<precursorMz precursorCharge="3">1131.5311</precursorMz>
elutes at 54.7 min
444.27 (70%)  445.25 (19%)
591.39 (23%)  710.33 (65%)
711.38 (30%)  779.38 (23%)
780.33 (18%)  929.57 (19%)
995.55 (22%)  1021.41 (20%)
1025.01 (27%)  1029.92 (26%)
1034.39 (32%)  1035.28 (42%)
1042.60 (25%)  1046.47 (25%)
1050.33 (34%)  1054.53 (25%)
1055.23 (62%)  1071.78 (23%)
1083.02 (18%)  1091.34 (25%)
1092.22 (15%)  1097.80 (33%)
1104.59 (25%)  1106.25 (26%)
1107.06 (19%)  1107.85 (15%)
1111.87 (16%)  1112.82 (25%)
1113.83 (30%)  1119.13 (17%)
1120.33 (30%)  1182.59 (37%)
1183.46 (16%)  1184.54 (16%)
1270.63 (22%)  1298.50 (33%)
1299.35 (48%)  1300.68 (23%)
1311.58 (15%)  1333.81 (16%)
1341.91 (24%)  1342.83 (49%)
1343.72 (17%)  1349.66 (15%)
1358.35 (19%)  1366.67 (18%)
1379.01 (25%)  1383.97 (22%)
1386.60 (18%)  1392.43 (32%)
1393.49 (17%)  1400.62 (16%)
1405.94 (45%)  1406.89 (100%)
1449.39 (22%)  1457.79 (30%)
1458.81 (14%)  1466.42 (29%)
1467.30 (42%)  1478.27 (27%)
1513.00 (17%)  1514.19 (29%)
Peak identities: y4 = 444.27 | y5 +F = 591.39 | y7 +TS = 779.38 | y9 +SE = 995.55 | y20²⁺ = 1106.25 | y29²⁺ = 1513.00 | b8 = 710.33 | b13 = 1182.59 | b27²⁺ = 1358.35 | b29-H2O²⁺ = 1466.42 | y12 or y24²⁺ = 1298.50 | y4 iso1 = 445.25 | b8 iso1 = 711.38
Possible sequences:
  (pyro)-QDAAAGNVSGSQLQNNLNLESDSTSETSFPLSK: good
Modifications: cyclisation to pyroglutamate on the N-terminus; Precursor neutral mass: 3391.571 Da

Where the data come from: The biological material was derived from Mus musculus. Recombinant His-tagged mouse ISM1 protein, purified; LC-MS on an Agilent 6220 time-of-flight instrument. Experimental condition: material: purified recombinant protein (ISM1-His); genotype: recombinant His-tagged Ism1; method: LC-MS, 6220 time-of-flight. Proteins were cut into peptides with trypsin. MS/MS fragmentation: CID. Fragments were measured at unit resolution, so match them within 0.5 m/z.